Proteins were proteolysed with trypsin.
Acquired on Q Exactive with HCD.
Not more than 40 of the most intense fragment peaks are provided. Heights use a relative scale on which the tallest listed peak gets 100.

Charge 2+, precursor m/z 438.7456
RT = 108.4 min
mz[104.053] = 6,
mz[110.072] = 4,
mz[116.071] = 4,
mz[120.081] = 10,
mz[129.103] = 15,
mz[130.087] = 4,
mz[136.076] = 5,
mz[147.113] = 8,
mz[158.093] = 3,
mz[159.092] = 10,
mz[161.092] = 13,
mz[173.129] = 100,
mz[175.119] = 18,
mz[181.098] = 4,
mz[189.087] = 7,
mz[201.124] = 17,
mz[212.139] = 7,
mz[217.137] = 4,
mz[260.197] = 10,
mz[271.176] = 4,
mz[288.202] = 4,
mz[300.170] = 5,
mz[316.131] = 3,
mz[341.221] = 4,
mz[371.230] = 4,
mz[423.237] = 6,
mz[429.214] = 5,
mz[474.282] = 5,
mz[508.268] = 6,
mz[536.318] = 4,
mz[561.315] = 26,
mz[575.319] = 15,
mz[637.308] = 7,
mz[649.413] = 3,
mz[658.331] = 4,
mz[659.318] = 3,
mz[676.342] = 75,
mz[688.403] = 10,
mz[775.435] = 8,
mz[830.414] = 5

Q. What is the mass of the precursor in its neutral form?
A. The neutral mass is 875.477 Da, from (m/z − 1.00728) × 2.

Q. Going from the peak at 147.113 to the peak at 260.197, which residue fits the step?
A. The separation is 113.084, consistent with leucine or isoleucine (L/I) at residue mass 113.084.

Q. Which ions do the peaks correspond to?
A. y1 +K = 147.11 | y2 +L = 260.20 | y4 +WE = 575.32 | y5 +L = 688.40 | y6 +S = 775.44 | b2 +TS = 189.09 | y1-18 = 129.10 | y1-17 = 130.09 | y3-18 = 371.23 | a2 = 161.09 | imm(W) = 159.09

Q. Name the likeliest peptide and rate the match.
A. TSLWELK (prob. 99%)

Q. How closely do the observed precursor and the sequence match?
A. m/z calculated: 438.7449. Resulting error: +1.6 ppm.

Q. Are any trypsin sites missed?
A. It has none.

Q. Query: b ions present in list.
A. b2.

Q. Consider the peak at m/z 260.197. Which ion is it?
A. m/z 260.197 represents y2, namely the last 2 residues (LK), charge 1+.